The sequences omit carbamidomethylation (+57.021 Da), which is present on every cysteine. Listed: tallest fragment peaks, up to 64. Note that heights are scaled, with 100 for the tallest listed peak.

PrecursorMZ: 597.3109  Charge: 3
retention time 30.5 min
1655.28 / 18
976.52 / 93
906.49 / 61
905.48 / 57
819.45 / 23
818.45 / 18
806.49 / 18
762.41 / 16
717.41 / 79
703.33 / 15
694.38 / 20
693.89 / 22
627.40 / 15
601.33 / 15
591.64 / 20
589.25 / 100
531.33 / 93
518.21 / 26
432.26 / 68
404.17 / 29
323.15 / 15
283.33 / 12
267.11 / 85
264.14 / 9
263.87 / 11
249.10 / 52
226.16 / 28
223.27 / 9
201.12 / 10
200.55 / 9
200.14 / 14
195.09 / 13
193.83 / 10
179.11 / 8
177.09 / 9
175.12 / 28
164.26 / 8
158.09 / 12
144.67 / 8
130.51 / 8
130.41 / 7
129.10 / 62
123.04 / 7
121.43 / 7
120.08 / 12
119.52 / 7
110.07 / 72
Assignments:
mz,ion
175.12,y(1) +R
432.26,y(4) +VAS
531.33,y(5) +V
717.41,y(6) +W
818.45,y(7) +T
905.48,y(8) +S
976.52,y(9) +A
601.33,y(11)(2+) +PK
693.89,y(14)(2+) +GGA
762.41,y(15)(2+) +H
267.11,b(2) +(ac)-SH
404.17,b(3) +H
518.21,b(5) +GG
589.25,b(6) +A
158.09,y(1)-NH3
249.10,b(2)-H2O
591.64,precursor-NH3(3+)
195.09,internal HG
200.14,internal KA
226.16,internal PK
323.15,internal HGGA
110.07,Imm-H
906.49,y(8)+i
Candidate: (ac)-SHHGGAPKASTWVVASR
Estimated confidence: secure
Could also be: -
Modified residues: acetylation on the N-terminus
Formula: C78H120N26O23
Precursor error: +5.0 ppm
Bonds covered: 11 of 16
From protein: Probable ATP-dependent RNA helicase DDX43 (DDX43, Q9NXZ2)
Order not fixed by the main ion series: S1-H2, P7-K8, V14-S16

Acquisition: In terms of species, the sample is from Homo sapiens. Proteins were cut into peptides with trypsin. The experiment used HCD for fragmentation.